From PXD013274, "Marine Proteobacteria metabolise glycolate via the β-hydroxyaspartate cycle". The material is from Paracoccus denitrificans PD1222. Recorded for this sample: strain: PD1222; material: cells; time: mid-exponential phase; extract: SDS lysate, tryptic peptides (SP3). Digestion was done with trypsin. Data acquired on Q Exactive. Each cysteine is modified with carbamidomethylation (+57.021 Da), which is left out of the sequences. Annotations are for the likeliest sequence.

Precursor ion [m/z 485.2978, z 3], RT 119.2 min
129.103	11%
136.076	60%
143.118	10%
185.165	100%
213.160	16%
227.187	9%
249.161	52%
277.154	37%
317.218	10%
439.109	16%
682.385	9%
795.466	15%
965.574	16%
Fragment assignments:
mz,ion
185.165,a2
136.076,imm Y
249.161,int IY-CO
277.154,int IY
965.574,y9
213.160,b2
795.466,y7
129.103,y1-H2O
317.218,y3
682.385,y6
ID: VIYLAVLLHDIGK (probable)
Formula: C70H116N16O17 | Organism: Paracoccus denitrificans | Observed mass: 1452.872 Da | Order taken from the database: V1-I2, Y3-L4, A5-V6, L8-D10, I11-K13